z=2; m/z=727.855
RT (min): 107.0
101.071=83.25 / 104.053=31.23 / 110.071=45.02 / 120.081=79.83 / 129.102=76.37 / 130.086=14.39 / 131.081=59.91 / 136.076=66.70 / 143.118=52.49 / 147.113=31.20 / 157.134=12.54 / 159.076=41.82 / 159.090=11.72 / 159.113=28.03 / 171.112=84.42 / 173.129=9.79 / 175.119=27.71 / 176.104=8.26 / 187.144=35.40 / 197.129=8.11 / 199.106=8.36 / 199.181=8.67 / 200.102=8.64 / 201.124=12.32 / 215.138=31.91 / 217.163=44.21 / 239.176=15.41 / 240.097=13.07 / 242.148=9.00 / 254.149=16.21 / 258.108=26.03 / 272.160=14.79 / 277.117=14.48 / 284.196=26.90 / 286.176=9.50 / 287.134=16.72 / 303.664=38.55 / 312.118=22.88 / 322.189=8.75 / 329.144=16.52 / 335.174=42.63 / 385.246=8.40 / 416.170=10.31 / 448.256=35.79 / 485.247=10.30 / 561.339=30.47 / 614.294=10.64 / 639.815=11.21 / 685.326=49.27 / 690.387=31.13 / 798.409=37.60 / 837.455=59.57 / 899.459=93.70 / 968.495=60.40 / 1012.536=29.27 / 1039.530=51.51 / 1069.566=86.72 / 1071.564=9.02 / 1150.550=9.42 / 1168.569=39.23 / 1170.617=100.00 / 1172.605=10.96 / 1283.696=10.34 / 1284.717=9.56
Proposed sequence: SAQEAMFELLGMK
Estimated confidence: 0.99
Chemical formula: C63H103N15O20S2
Bonds covered: 10 of 12
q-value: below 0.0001
Source protein: Aspartate--tRNA(Asp/Asn) ligase (aspS1, Q8DSG3)
Protein positions: 492-504
Organism: Streptococcus mutans
Order taken from the database: S1-A2, G11-M12
Ions assigned: 147.113: y1 +K; 335.174: y3 +GM; 448.256: y4 +L; 561.339: y5 +L; 690.387: y6 +E; 837.455: y7 +F; 968.495: y8 +M; 1039.530: y9 +A; 1168.569: y10 +E; 159.076: b2 +SA; 287.134: b3 +Q; 416.170: b4 +E; 129.102: y1-H2O; 130.086: y1-NH3; 1150.550: y10-H2O; 639.815: y11-H2O++; 131.081: a2; 284.196: internal LLG; 329.144: internal AQE; 101.071: immonium Q; 104.053: immonium M; 120.081: immonium F

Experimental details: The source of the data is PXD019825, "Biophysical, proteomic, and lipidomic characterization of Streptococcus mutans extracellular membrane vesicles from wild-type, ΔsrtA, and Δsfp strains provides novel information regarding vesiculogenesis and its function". The analysed material came from Streptococcus mutans serotype C. The protease here was trypsin. The data come from Q Exactive HF.